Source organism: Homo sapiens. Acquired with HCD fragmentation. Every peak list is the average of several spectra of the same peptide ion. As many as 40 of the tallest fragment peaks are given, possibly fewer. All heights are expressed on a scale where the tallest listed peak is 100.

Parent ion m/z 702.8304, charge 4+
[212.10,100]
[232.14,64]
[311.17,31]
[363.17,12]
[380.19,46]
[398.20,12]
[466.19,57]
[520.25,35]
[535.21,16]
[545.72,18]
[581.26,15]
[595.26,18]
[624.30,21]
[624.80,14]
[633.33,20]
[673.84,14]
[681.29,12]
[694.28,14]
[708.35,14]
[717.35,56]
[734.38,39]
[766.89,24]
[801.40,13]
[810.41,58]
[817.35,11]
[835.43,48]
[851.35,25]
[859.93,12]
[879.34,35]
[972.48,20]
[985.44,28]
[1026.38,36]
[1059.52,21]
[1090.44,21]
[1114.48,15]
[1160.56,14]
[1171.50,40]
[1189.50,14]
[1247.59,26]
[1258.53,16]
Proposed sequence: SRMSGEC[Carbamidomethyl]APNVSVSVSTSHTTISGGGSR
Estimated confidence: near certain, 99%
PTMs: carbamidomethylation on C7 | Explained intensity: 70% | Bond coverage: 14 of 27 | From protein: Keratin, type II cytoskeletal 1 (KRT1, P04264) | Organism: Homo sapiens
Assignments:
[212.10,100] = internal PN
[232.14,64] = ?
[311.17,31] = internal PNV
[363.17,12] = ?
[380.19,46] = ?
[398.20,12] = internal PNVS
[466.19,57] = ?
[520.25,35] = y6
[535.21,16] = ?
[545.72,18] = b10++
[581.26,15] = ?
[595.26,18] = b11++
[624.30,21] = y13++
[624.80,14] = y13++ isotope
[633.33,20] = y7
[673.84,14] = y14++
[681.29,12] = ?
[694.28,14] = ?
[708.35,14] = y15-H2O++
[717.35,56] = y15++
[734.38,39] = y8
[766.89,24] = y16++
[801.40,13] = y17-H2O++
[810.41,58] = y17++
[817.35,11] = ?
[835.43,48] = y9
[851.35,25] = a8
[859.93,12] = y18++
[879.34,35] = b8
[972.48,20] = y10
[985.44,28] = ?
[1026.38,36] = ?
[1059.52,21] = y11
[1090.44,21] = b10
[1114.48,15] = ?
[1160.56,14] = y12
[1171.50,40] = b11-H2O
[1189.50,14] = b11
[1247.59,26] = y13
[1258.53,16] = b12-H2O